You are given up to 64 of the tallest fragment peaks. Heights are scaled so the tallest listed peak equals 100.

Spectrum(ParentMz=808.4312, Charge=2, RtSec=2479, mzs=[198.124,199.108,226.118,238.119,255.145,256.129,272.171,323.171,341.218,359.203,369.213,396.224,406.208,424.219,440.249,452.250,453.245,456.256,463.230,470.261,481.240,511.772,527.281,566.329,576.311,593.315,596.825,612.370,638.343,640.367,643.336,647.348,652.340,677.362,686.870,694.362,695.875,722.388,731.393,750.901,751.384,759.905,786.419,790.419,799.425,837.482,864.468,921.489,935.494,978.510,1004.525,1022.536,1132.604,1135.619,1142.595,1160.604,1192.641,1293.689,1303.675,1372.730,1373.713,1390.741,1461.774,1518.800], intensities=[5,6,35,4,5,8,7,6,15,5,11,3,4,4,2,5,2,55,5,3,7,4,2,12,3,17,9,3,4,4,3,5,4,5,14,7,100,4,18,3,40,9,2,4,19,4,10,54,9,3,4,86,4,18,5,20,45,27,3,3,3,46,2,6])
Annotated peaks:
198.124	a3
199.108	internal-PT
226.118	b3
238.119	internal-PTG-H2O
255.145	y2-NH3
256.129	internal-PTG
272.171	y2
323.171	b4
359.203	y3
369.213	internal-PTGL
396.224	a5
406.208	b5-H2O
424.219	b5
453.245	a6
456.256	y4
463.230	b6-H2O
470.261	internal-PTGLT
481.240	b6
511.772	y10++
527.281	internal-PTGLTG
576.311	b7-H2O
593.315	y5
596.825	y12++
638.343	y13-H2O++
647.348	y13++
677.362	b8-H2O
686.870	y14-H2O++
694.362	y6
695.875	y14++
722.388	y15-H2O++
731.393	y15++
750.901	y16-H2O++
751.384	y7
759.905	y16++
799.425	precursor-H2O++
864.468	y8
921.489	y9
1004.525	y10-H2O
1022.536	y10
1132.604	a13
1135.619	y11
1142.595	b13-H2O
1160.604	b13
1192.641	y12
1293.689	y13
1372.730	y14-H2O
1373.713	y14-NH3
1390.741	y14
1461.774	y15
1518.800	y16
Shortlist: {"PGAPTGLTGLGTHPSPR": "confident"}
Mods: none; Elemental formula: C70H114N22O22; Mass error: +0.0 ppm; Cleavages seen: 15 of 16; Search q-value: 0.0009; Organism: Chaetomium thermophilum; Measured neutral mass: 1614.848 Da

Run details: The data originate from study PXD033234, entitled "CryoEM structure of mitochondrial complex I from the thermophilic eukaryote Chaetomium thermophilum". Taxonomy: Thermochaetoides thermophila. Conditions of this sample: material: purified mitochondrial complex I. Protein digestion was performed with trypsin. Fragment spectra were generated by HCD and measured on Orbitrap Fusion Lumos.